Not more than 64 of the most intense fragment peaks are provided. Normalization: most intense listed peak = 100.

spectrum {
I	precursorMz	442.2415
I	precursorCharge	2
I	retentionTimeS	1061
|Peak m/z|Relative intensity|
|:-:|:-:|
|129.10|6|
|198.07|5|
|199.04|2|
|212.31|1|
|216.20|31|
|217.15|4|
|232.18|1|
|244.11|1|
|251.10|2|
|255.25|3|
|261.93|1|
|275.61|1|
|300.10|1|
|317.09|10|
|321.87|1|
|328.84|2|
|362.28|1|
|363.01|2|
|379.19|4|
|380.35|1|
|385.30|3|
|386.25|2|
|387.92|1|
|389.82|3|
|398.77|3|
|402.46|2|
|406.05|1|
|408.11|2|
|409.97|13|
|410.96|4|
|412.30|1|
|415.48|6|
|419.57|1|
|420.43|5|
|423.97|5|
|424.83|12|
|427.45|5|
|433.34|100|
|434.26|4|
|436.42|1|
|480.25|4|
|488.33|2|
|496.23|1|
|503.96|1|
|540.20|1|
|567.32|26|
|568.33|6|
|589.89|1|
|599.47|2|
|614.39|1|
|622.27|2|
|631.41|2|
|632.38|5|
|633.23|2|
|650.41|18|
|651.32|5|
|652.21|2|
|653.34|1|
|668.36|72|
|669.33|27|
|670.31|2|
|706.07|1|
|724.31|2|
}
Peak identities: {"y3 +FGR": 379.19, "y4 +T": 480.25, "y5 +S": 567.32, "y6 +T": 668.36, "y7^2 +K": 398.77, "b2 +SK": 216.20, "b3 +T": 317.09, "y6-H2O": 650.41, "b2-H2O": 198.07, "p-H2O^2": 433.34, "y3 iso1": 380.35, "y5 iso1": 568.33, "y6 iso1": 669.33}
Call: SKTSTFGR (prob. 99%)
Chemical formula: C37H62N12O13
Monoisotopic mass: 882.4559 Da
Error: +14.2 ppm
Explained intensity: 69%
Bond coverage: 5 of 7
Measured neutral mass: 882.468 Da

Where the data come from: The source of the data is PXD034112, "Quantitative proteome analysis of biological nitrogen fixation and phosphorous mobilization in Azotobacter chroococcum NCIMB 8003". Conditions of this sample: organism: Azotobacter chroococcum; strain: NCIMB 8003; material: cells. Protease for the digest: trypsin. MS instrument: Orbitrap Fusion | fragmentation: CID. Fragment m/z values are accurate only to about 0.5.